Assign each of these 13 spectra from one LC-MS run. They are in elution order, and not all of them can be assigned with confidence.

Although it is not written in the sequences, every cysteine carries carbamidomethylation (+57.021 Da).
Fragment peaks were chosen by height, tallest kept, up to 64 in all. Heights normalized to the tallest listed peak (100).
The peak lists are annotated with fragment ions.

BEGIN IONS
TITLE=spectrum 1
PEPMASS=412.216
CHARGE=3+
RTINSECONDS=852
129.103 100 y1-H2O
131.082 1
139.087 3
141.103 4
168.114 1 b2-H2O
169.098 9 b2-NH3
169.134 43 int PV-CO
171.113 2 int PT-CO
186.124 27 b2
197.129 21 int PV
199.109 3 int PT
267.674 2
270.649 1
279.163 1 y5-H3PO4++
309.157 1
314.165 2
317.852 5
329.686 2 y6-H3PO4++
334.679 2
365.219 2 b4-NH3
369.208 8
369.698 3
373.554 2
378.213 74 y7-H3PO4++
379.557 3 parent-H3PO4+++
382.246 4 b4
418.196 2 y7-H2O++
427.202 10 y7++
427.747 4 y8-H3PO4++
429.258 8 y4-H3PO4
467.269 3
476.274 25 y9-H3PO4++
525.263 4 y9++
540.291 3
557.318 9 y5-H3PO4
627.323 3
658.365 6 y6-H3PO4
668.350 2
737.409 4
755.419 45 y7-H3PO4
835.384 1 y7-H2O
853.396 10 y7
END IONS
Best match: GKPVPTQGS(+79.97)RK (prob. 98%)
Theoretical neutral mass: 1233.6231 Da; Share of listed intensity explained: 89%

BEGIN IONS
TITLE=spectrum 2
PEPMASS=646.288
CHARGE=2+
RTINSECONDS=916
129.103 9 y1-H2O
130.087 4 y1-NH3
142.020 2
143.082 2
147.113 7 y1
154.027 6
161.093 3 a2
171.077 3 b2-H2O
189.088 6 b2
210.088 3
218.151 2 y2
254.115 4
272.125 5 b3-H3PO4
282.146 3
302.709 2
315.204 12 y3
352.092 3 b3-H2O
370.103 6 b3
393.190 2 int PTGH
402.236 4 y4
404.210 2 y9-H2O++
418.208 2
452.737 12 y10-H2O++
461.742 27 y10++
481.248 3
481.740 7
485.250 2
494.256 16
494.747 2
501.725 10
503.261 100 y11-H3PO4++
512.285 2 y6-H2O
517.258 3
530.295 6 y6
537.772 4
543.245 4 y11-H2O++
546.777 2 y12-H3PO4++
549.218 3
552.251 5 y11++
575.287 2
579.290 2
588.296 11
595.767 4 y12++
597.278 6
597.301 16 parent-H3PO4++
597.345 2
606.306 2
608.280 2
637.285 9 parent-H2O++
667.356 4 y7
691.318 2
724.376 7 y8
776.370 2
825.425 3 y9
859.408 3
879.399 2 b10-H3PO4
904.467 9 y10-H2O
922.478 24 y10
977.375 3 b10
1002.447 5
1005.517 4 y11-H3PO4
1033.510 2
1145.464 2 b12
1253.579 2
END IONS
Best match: TST(+79.97)PTGHGASPAK (prob. 99%)
Theoretical neutral mass: 1290.5605 Da; Share of listed intensity explained: 73%

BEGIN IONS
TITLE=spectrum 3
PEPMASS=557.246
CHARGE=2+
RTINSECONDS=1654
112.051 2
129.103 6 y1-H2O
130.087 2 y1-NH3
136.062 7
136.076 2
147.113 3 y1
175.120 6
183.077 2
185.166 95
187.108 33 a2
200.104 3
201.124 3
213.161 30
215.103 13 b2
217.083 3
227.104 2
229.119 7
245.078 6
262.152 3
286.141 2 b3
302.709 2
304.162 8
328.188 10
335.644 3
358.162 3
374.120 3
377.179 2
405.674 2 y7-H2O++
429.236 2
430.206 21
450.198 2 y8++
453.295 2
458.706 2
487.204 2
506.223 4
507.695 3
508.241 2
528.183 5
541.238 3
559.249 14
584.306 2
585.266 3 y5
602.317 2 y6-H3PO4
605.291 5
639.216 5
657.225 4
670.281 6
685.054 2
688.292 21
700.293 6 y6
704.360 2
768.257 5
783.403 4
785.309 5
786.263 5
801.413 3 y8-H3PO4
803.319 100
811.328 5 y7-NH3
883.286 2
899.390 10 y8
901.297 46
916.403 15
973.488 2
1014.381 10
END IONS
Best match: DVAQDGS(+79.97)TIK (prob. 60%) or DVAQDGST(+79.97)IK (prob. 25%)
The doubt is over which residue is modified.

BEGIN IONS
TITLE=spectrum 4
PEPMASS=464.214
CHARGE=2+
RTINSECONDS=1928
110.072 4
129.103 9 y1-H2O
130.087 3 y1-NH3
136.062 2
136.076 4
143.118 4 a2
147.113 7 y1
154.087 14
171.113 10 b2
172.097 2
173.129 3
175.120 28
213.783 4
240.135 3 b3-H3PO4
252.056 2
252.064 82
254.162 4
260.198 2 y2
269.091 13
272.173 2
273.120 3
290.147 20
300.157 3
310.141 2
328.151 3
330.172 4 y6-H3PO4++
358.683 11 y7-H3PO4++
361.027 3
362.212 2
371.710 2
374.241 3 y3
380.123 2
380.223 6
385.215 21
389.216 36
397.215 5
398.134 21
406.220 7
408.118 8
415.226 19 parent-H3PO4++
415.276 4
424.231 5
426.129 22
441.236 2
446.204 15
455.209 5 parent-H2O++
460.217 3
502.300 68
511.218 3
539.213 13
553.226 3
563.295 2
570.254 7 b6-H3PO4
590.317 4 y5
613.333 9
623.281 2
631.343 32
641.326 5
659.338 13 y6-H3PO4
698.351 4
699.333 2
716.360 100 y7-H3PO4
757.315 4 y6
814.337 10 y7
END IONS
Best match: IGS(+79.97)TDNIK (prob. 98%)
Theoretical neutral mass: 926.4110 Da; Share of listed intensity explained: 31%

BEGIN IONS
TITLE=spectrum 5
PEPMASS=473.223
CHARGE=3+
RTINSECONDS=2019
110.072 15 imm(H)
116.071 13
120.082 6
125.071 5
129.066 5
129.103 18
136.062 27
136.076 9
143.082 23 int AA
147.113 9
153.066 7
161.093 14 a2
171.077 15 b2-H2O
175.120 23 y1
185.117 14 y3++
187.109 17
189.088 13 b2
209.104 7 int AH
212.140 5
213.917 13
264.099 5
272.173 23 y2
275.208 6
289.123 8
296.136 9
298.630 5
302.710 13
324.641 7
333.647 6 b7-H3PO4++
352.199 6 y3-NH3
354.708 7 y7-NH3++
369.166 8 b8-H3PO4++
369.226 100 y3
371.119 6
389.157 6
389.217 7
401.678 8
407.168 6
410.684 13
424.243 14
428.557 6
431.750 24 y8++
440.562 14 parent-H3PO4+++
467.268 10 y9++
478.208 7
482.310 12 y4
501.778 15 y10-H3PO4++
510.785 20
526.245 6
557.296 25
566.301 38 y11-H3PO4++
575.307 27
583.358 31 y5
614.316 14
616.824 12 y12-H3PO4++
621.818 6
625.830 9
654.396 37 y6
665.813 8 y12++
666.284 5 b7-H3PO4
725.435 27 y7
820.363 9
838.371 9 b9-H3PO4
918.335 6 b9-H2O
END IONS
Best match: STES(+79.97)AHAATLPPR (prob. 90%) or S(+79.97)TESAHAATLPPR (prob. 5%)
The doubt is over which residue is modified.
Theoretical neutral mass: 1416.6399 Da; Share of listed intensity explained: 58%

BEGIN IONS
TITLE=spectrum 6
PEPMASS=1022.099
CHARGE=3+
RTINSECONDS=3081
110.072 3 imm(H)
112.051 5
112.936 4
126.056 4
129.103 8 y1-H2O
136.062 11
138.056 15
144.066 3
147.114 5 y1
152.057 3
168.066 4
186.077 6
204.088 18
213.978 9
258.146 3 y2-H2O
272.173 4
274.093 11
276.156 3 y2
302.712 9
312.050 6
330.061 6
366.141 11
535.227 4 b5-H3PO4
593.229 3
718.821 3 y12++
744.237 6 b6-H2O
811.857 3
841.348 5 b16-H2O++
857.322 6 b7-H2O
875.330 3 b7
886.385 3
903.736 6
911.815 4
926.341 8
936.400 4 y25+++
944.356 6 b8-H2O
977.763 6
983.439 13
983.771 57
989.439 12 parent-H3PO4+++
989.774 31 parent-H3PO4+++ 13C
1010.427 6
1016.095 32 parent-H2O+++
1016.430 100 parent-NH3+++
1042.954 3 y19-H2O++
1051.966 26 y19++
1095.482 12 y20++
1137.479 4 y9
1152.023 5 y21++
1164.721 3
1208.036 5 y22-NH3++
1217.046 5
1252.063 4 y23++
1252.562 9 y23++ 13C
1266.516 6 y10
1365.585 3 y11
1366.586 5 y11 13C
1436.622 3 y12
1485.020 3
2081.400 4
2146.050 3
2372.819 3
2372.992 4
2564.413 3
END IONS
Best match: EQS(+79.97)HAEISPPAESGQAVEECKEEGEEK (prob. 90%)
Theoretical neutral mass: 3063.2652 Da; Share of listed intensity explained: 55%

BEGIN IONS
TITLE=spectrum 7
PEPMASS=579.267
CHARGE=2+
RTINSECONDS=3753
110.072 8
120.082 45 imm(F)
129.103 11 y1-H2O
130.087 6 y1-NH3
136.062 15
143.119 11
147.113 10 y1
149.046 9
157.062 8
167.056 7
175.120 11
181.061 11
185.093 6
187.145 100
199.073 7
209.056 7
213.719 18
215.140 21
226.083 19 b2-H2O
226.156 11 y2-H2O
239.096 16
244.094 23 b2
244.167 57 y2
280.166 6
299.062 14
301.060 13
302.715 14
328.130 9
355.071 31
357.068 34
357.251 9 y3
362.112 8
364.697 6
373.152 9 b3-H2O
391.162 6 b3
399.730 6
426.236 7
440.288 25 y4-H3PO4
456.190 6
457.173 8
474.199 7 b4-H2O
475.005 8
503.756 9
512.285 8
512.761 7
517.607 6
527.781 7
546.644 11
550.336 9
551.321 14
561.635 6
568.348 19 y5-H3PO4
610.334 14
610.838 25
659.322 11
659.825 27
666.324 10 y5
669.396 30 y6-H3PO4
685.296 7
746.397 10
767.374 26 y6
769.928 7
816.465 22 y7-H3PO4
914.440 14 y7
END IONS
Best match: ENFTQT(+79.97)LPK (prob. 99%)
Theoretical neutral mass: 1156.5166 Da; Share of listed intensity explained: 38%

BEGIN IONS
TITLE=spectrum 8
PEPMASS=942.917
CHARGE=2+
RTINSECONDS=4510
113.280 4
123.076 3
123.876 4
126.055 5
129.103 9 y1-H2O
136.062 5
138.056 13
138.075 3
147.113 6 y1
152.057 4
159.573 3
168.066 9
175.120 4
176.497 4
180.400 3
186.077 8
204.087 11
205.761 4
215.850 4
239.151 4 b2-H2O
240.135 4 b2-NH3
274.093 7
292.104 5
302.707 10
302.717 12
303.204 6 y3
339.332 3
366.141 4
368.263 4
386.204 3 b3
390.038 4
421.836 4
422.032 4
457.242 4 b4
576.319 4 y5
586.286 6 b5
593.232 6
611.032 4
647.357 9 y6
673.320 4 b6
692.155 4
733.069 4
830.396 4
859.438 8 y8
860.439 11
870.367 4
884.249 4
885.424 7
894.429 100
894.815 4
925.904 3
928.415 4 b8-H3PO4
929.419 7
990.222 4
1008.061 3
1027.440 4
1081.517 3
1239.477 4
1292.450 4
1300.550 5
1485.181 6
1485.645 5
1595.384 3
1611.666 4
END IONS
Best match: KQEAESWS(+79.97)PDACLGVK (prob. 98%)
Theoretical neutral mass: 1883.8125 Da; Share of listed intensity explained: 16%

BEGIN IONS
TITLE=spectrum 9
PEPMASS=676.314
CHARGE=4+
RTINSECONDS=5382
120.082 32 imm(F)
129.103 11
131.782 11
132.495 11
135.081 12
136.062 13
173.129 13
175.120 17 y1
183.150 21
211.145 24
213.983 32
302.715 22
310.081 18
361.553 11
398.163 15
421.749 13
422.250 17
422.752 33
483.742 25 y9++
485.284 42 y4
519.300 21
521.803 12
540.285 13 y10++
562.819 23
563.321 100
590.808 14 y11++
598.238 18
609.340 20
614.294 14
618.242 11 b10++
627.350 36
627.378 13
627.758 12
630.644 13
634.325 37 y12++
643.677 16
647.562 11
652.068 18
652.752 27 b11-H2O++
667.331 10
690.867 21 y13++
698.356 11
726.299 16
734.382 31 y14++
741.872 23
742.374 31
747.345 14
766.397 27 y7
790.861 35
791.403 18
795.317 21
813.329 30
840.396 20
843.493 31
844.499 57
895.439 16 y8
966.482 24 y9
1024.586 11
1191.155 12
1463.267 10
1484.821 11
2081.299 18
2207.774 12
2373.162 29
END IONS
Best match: T(+79.97)PSELHNDNFSLSTIAEGSHPNVR (prob. 75%) or TPS(+79.97)ELHNDNFSLSTIAEGSHPNVR (prob. 15%)
The doubt is over which residue is modified.

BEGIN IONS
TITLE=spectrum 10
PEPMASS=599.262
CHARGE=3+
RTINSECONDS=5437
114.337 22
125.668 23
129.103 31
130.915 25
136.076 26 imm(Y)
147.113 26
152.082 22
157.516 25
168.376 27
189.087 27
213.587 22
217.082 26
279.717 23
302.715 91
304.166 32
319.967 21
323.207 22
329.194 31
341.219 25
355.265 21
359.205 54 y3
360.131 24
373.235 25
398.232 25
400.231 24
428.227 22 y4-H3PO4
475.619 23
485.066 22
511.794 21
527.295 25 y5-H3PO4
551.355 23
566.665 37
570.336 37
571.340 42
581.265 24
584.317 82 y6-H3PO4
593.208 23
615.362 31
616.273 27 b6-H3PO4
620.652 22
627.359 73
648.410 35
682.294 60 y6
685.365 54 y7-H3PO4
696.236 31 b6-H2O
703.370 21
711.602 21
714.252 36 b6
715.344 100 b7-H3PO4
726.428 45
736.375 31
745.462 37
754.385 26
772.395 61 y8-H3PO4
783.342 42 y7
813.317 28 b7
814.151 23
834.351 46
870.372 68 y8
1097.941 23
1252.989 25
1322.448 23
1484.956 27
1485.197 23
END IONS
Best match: AQSPS(+79.97)YVISTGVS(+79.97)PSR (prob. 55%) or AQS(+79.97)PSYVISTGVS(+79.97)PSR (prob. 40%)
The doubt is over which residue is modified.

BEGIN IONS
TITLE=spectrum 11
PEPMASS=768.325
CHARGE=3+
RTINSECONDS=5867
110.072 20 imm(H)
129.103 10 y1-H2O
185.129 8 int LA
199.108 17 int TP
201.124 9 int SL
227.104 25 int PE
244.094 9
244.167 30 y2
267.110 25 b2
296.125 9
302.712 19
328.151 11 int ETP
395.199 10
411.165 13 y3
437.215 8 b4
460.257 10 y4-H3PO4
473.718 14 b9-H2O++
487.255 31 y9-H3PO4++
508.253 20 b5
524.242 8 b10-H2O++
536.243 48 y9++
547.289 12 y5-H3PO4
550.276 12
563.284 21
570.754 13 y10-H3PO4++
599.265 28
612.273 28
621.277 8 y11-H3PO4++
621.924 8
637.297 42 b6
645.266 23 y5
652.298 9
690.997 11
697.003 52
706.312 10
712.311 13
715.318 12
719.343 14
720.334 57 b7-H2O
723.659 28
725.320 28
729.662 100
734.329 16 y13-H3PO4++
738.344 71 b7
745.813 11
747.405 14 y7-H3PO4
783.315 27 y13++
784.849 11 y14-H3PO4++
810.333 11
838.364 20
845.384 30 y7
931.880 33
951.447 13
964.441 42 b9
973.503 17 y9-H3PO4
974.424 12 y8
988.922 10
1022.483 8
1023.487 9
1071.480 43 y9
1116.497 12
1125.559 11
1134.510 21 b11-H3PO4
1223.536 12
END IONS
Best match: HEGLAETPETS(+79.97)PESLSFS(+79.97)PK (prob. 90%) or HEGLAETPET(+79.97)SPESLSFS(+79.97)PK (prob. 5%)
The doubt is over which residue is modified.
Theoretical neutral mass: 2301.9444 Da; Share of listed intensity explained: 57%

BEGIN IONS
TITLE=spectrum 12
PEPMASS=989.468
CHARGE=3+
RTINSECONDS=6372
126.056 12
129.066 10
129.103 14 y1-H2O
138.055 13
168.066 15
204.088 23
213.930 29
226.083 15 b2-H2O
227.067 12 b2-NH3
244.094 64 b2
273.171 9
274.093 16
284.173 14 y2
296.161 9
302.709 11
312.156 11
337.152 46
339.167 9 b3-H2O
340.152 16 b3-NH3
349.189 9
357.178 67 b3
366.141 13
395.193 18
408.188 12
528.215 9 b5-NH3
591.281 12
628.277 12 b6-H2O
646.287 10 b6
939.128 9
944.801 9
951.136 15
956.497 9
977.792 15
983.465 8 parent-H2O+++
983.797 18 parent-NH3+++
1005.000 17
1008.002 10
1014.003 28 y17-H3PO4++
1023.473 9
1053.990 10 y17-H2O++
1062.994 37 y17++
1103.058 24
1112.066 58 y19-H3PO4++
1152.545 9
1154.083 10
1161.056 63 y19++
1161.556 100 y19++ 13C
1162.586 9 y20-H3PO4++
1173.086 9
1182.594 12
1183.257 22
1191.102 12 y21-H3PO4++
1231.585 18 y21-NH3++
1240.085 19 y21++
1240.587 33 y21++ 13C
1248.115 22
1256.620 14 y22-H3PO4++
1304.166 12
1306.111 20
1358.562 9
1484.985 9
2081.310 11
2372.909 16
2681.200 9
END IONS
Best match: QDIMGTPVPETTLYHTFQQSS(+79.97)LQHK (prob. 45%) or QDIMGTPVPETTLYHTFQQS(+79.97)SLQHK (prob. 30%) or QDIMGTPVPETTLYHT(+79.97)FQQSSLQHK (prob. 10%)
The doubt is over which residue is modified.

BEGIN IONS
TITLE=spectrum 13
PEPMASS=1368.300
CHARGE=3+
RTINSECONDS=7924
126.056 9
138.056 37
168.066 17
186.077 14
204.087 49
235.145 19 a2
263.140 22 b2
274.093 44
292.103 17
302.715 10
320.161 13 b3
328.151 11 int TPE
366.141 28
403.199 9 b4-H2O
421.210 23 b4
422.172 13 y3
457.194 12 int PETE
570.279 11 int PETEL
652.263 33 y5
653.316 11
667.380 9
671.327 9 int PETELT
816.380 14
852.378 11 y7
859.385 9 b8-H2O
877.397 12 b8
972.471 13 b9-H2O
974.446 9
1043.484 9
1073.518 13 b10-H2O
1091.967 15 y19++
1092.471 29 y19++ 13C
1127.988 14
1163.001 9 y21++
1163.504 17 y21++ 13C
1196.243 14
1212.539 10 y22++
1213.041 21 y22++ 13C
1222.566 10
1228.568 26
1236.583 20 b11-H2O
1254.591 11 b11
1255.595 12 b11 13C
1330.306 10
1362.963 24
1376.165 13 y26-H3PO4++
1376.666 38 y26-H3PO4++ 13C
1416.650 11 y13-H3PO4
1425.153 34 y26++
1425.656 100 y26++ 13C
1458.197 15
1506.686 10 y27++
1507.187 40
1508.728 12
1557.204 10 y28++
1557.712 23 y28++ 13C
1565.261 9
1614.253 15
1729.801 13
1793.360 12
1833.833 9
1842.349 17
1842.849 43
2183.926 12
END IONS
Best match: VYGTPETELTYPTNIVAAPLAEEEHVSS(+79.97)ATSITECDK (prob. 40%) or VYGTPETELTYPTNIVAAPLAEEEHVS(+79.97)SATSITECDK (prob. 35%) or VYGTPETELTYPTNIVAAPLAEEEHVSSAT(+79.97)SITECDK (prob. 15%)
The doubt is over which residue is modified.

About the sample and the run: The material is from Homo sapiens. Recorded for this sample: material: brain tissue, perirhinal cortex; clinical group: Alzheimer's disease (Braak stage III-IV); extract: Fe(III)-IMAC phosphopeptide enrichment. Proteins were subjected to digestion with trypsin. Recorded with HCD fragmentation (instrument: Q Exactive HF).